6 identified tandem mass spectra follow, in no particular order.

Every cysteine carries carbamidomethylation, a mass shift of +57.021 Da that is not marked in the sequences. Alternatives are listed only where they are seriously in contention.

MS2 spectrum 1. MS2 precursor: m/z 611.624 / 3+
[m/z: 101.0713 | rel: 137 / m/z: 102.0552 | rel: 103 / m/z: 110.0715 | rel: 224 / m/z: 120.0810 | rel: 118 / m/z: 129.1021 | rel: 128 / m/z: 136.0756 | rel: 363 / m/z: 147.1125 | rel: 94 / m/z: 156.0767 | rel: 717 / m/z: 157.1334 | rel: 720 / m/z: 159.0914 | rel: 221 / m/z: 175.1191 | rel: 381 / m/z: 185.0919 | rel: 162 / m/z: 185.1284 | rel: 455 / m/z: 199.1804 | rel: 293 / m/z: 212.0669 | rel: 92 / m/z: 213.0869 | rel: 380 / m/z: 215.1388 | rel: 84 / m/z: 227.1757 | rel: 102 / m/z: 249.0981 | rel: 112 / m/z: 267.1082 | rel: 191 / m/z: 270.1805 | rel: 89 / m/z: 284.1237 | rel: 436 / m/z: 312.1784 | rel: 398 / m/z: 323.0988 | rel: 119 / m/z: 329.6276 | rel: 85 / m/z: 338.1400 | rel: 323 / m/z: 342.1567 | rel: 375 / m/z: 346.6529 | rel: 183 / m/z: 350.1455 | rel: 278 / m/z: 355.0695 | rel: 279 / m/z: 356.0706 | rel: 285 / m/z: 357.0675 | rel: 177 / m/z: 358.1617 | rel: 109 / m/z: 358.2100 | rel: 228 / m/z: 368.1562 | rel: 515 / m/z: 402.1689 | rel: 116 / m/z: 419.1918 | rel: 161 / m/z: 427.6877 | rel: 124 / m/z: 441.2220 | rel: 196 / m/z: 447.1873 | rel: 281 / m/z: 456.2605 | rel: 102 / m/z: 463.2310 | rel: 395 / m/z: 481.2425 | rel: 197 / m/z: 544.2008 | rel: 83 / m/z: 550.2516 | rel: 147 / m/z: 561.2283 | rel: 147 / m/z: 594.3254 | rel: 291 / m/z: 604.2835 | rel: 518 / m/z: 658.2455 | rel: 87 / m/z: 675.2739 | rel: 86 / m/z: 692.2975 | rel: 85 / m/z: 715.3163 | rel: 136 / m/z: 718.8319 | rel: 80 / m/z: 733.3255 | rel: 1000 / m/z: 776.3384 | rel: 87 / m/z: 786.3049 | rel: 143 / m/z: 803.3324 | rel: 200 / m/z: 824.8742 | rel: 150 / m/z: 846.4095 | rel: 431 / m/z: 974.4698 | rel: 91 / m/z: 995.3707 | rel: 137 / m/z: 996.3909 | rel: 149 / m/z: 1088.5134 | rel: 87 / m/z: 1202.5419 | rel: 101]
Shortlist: {"LAPDAYNNQIEYEHR": 0.99}
Share of listed intensity explained: 46%
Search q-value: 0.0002
Source protein: Methylcytosine dioxygenase TET2 (TET2, Q6N021)
Location: 1340-1354
Measured neutral mass: 1831.850 Da
Residues whose order the peaks leave open: L1-A2, A5-N7
Interpreted peaks: y5 at 733.3255, a2 at 157.1334, y4 at 604.2835, b2 at 185.1284, APD internal at 284.1237, y6 at 846.4095, y2 at 312.1784, y1 at 175.1191, imm(Y) at 136.0756, PDAY internal at 447.1873, imm(H) at 110.0715, y3 at 441.2220, y13^2 at 824.8742, y13^3 at 550.2516, PDAYN internal at 561.2283, imm(Q) at 101.0713, y5-H2O at 715.3163, y5-H2O^2 at 358.1617, imm(E) at 102.0552, y7 at 974.4698, y12^2 at 776.3384, y8 at 1088.5134, PDAYNN internal at 675.2739, y11^2 at 718.8319

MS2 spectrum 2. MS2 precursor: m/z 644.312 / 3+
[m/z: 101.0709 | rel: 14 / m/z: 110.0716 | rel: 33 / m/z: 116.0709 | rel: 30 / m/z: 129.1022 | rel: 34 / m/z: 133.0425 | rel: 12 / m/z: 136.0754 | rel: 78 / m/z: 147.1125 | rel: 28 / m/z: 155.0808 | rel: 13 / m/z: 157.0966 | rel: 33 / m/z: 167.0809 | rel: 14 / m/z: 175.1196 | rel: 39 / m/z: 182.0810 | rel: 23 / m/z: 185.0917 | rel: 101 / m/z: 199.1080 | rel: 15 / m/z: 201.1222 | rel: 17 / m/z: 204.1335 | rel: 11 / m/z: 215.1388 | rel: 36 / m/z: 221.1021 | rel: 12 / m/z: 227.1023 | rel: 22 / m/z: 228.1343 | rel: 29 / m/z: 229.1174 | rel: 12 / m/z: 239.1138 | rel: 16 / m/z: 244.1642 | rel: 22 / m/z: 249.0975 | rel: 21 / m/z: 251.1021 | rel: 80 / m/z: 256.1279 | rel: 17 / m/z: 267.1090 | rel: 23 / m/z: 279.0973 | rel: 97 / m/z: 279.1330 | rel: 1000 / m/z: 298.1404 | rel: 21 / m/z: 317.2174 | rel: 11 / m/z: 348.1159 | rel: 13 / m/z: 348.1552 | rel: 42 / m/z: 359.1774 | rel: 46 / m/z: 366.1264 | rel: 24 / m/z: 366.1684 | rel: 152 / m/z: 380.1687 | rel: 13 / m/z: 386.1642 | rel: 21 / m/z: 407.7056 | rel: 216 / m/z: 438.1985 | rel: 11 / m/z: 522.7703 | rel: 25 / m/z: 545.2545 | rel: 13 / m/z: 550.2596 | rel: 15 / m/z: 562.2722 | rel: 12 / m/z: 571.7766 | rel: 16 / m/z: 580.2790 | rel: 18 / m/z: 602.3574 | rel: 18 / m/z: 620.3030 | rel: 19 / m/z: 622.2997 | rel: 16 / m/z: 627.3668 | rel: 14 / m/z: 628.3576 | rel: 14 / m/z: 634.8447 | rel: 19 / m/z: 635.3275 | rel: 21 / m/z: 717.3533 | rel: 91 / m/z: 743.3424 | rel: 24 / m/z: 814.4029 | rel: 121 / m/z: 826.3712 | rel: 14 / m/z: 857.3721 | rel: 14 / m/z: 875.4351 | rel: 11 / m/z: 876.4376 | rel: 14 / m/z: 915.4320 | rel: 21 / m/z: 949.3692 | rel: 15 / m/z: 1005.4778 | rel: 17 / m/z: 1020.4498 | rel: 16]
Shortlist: {"NQHSLYTATTPPSSSPSR": 0.90}
Share of listed intensity explained: 26%
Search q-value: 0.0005
Source protein: TGF-beta-activated kinase 1 and MAP3K7-binding protein 3 (TAB3, Q8N5C8)
Location: 395-412
Measured neutral mass: 1929.914 Da
Residues whose order the peaks leave open: N1-H3, S4-L5, T7-A8, S13-S17
Interpreted peaks: y8^2 at 407.7056, y8 at 814.4029, y7 at 717.3533, imm(Y) at 136.0754, y7^2 at 359.1774, y1 at 175.1196, imm(H) at 110.0716, b6 at 743.3424, b8 at 915.4320, y6 at 620.3030, b5 at 580.2790, b10-H2O^2 at 550.2596, imm(Q) at 101.0709, b7-H2O at 826.3712, b3 at 380.1687, b5-H2O at 562.2722

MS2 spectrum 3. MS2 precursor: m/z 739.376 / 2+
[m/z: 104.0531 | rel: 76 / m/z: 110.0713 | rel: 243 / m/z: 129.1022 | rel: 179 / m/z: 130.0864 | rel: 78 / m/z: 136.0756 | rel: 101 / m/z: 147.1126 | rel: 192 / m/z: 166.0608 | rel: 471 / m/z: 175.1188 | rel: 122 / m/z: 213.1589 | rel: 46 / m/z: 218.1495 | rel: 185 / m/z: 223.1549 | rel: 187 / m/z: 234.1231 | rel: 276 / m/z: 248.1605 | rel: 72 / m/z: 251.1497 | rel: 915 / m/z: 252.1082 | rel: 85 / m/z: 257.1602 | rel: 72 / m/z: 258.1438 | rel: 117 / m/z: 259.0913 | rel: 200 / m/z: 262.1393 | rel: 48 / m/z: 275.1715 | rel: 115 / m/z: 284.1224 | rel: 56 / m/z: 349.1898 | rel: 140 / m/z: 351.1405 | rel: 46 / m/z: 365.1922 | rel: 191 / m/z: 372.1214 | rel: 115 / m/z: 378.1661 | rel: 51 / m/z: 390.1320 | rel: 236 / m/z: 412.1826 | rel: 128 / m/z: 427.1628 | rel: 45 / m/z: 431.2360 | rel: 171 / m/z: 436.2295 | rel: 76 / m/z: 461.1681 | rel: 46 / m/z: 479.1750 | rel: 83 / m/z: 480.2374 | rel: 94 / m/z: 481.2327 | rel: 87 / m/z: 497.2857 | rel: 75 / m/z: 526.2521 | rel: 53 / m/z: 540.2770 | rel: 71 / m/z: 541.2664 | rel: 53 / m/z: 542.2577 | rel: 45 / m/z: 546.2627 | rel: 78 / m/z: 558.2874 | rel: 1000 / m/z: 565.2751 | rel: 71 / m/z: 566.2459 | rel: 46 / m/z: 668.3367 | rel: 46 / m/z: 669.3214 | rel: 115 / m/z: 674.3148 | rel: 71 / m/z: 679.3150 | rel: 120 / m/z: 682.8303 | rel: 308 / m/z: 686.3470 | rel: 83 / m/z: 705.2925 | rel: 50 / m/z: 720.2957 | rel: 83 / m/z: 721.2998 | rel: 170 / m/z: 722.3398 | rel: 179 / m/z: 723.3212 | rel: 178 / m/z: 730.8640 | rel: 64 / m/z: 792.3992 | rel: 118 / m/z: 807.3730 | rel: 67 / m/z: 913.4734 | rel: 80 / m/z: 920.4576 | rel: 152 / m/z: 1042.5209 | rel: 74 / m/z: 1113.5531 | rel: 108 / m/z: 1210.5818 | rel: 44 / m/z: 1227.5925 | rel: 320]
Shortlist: {"IHNAENIQPGEQK": 0.99}
Share of listed intensity explained: 59%
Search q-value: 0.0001
Source protein: Eukaryotic translation initiation factor 4 gamma 1 (EIF4G1, Q04637)
Location: 581-593
Measured neutral mass: 1476.737 Da
Residues whose order the peaks leave open: P9-E11
Interpreted peaks: y5 at 558.2874, b2 at 251.1497, y11 at 1227.5925, y12^2 at 682.8303, imm(H) at 110.0713, y1 at 147.1126, b3 at 365.1922, a2 at 223.1549, y1-H2O at 129.1022, b8 at 920.4576, QPGE internal at 412.1826, b6 at 679.3150, b7 at 792.3992, y2-NH3 at 258.1438, y6-NH3 at 669.3214, y2 at 275.1715, y10 at 1113.5531, HN internal at 252.1082, y6 at 686.3470, y8 at 913.4734, y1-NH3 at 130.0864, b4 at 436.2295, y9 at 1042.5209, y2-H2O at 257.1602, y5-H2O at 540.2770, b5 at 565.2751, y12-NH3^2 at 674.3148, precursor-NH3^2 at 730.8640, PGE internal at 284.1224, y5-NH3 at 541.2664, y6-H2O at 668.3367

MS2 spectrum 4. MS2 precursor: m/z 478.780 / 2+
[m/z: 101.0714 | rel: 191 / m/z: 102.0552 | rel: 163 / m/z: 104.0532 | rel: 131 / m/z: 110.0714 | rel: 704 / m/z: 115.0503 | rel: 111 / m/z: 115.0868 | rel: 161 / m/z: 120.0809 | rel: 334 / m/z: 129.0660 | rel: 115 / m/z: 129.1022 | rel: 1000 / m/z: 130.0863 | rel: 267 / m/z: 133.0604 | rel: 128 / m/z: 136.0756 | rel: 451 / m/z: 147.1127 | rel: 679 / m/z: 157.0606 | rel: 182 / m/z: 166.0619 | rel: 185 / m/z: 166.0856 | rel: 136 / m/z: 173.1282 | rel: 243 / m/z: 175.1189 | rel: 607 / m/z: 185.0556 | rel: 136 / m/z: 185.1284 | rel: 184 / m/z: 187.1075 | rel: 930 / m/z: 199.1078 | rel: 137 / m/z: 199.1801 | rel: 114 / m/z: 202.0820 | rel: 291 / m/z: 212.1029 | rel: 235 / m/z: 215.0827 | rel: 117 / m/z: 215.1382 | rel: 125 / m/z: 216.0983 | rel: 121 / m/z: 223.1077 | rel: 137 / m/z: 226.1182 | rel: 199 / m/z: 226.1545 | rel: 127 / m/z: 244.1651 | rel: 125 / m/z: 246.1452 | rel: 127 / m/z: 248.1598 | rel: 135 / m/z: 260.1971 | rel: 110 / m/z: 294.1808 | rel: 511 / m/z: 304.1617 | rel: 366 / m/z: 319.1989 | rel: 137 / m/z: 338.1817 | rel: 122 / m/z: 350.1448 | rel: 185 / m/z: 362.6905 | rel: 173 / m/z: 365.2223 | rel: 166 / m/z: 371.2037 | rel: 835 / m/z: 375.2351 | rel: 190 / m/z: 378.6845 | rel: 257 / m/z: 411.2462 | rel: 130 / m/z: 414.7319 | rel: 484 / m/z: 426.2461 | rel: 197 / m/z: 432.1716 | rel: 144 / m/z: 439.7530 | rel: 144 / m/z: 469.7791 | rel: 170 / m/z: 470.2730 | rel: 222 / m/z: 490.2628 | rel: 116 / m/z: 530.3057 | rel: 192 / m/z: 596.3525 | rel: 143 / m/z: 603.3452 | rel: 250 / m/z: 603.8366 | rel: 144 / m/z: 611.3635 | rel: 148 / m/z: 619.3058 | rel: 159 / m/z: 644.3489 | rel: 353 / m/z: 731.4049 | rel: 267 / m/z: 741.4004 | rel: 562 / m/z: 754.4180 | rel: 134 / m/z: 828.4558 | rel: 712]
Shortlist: {"KPQLDVTR": 0.99}
Share of listed intensity explained: 19%
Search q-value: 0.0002
Source protein: Ribosome biogenesis regulatory protein homolog (RRS1, Q15050)
Location: 279-286
Measured neutral mass: 955.545 Da
Residues whose order the peaks leave open: V6-T7
Interpreted peaks: y7 at 828.4558, y1 at 175.1189, y7^2 at 414.7319, y6 at 731.4049, y5 at 603.3452, imm(Q) at 101.0714, y3 at 375.2351, precursor-H2O^2 at 469.7791, b2 at 226.1545, y4 at 490.2628

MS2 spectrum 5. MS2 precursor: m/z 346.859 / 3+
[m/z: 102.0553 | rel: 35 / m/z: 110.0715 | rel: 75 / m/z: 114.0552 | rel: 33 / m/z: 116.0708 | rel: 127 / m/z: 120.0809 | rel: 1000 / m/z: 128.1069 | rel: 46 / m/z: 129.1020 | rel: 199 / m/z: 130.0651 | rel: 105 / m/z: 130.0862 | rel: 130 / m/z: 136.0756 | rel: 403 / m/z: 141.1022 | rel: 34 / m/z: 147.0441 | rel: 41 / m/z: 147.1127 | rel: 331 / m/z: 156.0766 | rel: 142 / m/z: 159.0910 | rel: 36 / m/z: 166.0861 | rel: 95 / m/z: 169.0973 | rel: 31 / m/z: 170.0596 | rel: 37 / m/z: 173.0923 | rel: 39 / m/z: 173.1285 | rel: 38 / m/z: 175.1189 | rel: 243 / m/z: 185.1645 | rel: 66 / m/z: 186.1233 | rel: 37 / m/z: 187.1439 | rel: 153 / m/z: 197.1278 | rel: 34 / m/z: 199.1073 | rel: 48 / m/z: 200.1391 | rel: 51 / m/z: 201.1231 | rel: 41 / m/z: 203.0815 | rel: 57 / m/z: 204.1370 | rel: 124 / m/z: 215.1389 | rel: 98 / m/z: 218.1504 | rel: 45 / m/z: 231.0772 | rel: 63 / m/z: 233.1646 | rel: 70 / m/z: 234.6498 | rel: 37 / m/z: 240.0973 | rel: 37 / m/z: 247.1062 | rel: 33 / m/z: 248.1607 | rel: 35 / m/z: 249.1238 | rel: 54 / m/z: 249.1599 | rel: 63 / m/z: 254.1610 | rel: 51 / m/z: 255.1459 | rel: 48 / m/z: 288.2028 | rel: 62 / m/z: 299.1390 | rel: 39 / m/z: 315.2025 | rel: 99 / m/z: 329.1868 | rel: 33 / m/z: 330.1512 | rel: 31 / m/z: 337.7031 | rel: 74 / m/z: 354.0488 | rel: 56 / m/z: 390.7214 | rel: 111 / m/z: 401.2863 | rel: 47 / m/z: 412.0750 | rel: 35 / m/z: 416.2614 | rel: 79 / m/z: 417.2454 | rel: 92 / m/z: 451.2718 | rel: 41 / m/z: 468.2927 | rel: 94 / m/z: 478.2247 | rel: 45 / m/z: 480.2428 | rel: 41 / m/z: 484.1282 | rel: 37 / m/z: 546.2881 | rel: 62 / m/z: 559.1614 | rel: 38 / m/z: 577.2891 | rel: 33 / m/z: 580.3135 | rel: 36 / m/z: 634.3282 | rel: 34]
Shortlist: {"KGEYVFPAK": 0.99}
Share of listed intensity explained: 44%
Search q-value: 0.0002
Source protein: Helicase MOV-10 (MOV10, Q9HCE1)
Location: 602-610
Measured neutral mass: 1037.555 Da
Residues whose order the peaks leave open: K1-G2, E3-Y4
Interpreted peaks: imm(F) at 120.0809, imm(Y) at 136.0756, y1 at 147.1127, y1-H2O at 129.1020, y1-NH3 at 130.0862, y3 at 315.2025, y2-H2O at 200.1391, b4 at 478.2247, y2 at 218.1504, y2-NH3 at 201.1231, b2 at 186.1233, imm(E) at 102.0553, b5 at 577.2891, b2-NH3 at 169.0973

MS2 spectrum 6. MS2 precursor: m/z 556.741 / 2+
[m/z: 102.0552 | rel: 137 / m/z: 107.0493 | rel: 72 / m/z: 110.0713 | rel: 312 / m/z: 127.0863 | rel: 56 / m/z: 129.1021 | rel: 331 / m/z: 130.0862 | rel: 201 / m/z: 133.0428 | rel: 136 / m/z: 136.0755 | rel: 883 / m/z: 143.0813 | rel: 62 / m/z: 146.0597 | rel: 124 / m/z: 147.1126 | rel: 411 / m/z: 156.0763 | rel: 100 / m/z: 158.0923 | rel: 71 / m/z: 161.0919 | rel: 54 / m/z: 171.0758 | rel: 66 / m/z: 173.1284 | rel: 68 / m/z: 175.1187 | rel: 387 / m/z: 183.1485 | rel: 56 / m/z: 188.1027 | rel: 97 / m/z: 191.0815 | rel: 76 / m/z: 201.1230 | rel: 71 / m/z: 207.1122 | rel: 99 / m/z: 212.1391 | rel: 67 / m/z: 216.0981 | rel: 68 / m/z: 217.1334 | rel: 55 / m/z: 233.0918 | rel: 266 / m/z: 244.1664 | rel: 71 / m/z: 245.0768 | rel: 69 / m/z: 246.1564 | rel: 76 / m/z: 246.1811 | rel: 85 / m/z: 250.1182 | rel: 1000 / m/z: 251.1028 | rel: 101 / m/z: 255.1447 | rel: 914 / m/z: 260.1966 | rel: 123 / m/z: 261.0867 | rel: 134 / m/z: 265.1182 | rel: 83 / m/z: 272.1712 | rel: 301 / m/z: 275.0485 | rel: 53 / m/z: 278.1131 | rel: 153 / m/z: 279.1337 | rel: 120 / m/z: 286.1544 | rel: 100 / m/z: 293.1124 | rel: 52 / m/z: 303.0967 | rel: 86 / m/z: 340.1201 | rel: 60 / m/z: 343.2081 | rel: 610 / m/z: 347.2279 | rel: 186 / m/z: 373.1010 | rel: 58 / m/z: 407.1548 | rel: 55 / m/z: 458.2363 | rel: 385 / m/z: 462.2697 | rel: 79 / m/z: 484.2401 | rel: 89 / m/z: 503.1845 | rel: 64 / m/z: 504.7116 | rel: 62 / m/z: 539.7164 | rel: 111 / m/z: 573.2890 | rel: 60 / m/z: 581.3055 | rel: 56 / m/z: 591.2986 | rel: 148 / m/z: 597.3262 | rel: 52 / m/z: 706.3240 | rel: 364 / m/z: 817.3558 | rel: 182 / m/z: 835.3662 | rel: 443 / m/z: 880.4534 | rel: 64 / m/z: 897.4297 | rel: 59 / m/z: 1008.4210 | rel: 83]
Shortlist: {"NYEDEDSLK": 0.99}
Share of listed intensity explained: 43%
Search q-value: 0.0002
Source protein: DNA topoisomerase 2-alpha (TOP2A, P11388)
Location: 521-529
Measured neutral mass: 1111.467 Da
Residues whose order the peaks leave open: N1-Y2, E5-D6
Interpreted peaks: a2 at 250.1182, imm(Y) at 136.0755, y7 at 835.3662, y1 at 147.1126, y6 at 706.3240, y1-H2O at 129.1021, y1-NH3 at 130.0862, y3 at 347.2279, y7-H2O at 817.3558, b2 at 278.1131, y5 at 591.2986, imm(E) at 102.0552, b2-NH3 at 261.0867, y2 at 260.1966, y5-H2O at 573.2890, b3 at 407.1548

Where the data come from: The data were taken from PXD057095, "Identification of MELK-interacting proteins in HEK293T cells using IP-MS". Origin (species): Homo sapiens. Experimental condition: strain: HEK293T; material: cell lysate; extract: anti-FLAG immunoprecipitate, 3×FLAG peptide eluate; time: 48 h after transfection. Digestion enzyme: trypsin. Fragmentation was carried out by HCD, with Q Exactive HF as the instrument.